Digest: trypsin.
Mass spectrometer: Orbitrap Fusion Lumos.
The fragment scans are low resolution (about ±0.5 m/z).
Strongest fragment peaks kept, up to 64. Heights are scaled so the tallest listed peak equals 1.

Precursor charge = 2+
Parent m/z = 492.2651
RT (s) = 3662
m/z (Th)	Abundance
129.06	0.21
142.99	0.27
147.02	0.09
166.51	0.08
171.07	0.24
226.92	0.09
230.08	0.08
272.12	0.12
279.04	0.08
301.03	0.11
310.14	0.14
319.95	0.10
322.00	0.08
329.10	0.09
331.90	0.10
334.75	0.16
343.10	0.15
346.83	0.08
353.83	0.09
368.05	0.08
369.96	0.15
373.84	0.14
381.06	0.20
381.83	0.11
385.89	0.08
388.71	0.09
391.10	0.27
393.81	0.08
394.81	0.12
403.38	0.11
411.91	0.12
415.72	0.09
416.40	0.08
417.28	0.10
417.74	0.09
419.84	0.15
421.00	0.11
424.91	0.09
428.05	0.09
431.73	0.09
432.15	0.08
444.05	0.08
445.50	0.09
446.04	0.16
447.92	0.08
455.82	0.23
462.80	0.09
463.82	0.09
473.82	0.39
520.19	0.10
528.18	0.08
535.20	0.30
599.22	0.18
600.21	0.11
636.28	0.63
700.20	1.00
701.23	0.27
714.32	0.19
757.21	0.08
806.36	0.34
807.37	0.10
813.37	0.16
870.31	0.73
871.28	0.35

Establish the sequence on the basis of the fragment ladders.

The neutral mass calculated from the precursor m/z 492.2651 and charge 2+ is 982.516 Da.

y ions: C-terminus first, starting mass water plus a proton (19.018):
y1 147.02: +128.00 = K/Q
y2 310.14: +163.12 = Y
y3 381.06: +70.92 = A
y4 528.18: +147.12 = tentatively F, or M(+15.99)
y5 599.22: +71.04 = A
y6 700.20: +100.98 = T
y7 813.37: +113.17 = L/I
y8 870.31: +56.94 = G
Last y ion to whole peptide (MH+): 113.21 = L/I

Together the steps give LGLTA{147.12}AY(K/Q), with each open stretch written as its mass. Each L may be isoleucine.

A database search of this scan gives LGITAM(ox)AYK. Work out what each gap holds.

147.12: M(ox), 147.035 by calculation
The whole peptide comes to 982.516 Da, against 982.516 measured.

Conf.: high
Explained peaks:
  147.02 y(1)+
  310.14 y(2)+
  381.06 y(3)+
  528.18 y(4)+
  599.22 y(5)+
  700.20 y(6)+
  813.37 y(7)+
  870.31 y(8)+
  171.07 b(2)+
  129.06 y(1)-H2O+
  142.99 a(2)+
  701.23 y(6)+ iso1
  871.28 y(8)+ iso1